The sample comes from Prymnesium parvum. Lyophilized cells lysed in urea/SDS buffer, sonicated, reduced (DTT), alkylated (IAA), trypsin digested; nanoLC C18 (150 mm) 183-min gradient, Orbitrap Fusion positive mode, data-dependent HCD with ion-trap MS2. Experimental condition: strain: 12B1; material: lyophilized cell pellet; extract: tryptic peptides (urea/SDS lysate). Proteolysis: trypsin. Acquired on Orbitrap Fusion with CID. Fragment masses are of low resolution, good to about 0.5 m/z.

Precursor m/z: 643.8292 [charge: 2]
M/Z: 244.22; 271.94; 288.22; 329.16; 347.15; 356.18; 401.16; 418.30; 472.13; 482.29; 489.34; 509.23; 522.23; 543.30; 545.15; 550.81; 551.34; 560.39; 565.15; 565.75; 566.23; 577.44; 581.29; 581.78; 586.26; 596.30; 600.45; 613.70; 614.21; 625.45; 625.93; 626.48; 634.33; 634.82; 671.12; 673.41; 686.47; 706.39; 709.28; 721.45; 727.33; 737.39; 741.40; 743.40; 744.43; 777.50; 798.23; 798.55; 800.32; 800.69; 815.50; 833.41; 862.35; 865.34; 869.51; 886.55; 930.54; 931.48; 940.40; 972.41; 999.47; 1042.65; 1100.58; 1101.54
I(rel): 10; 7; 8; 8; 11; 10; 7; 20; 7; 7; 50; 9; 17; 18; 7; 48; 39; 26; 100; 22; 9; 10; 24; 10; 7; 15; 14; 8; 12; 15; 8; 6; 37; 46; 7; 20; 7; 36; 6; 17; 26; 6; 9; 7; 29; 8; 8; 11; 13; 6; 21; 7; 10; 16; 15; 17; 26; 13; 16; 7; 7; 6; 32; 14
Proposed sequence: AEAEAAALAAAEAK [99%]
Mods: none; Calculated monoisotopic mass: 1285.6514 Da; Error: -5.9 ppm; Matched intensity: 36%; Bond coverage: 8 of 13; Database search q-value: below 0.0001; From protein: FACT complex subunit (AB1Y20_010838, A0AB34IQF7); Location: 366-379; Order not shown by the fragments: A1-E4, E12-K14
Peak labels: 347.15 is y3 | 418.30 is y4 | 489.34 is y5 | 560.39 is y6 | 673.41 is y7 | 744.43 is y8 | 815.50 is y9 | 886.55 is y10 | 472.13 is b5 | 543.30 is b6 | 614.21 is b7 | 727.33 is b8 | 869.51 is b10 | 940.40 is b11 | 329.16 is y3-H2O | 596.30 is b7-H2O | 709.28 is b8-H2O | 244.22 is a3 | 586.26 is a7 | 798.55 is b9 or y9-NH3 | 634.82 is precursor-H2O++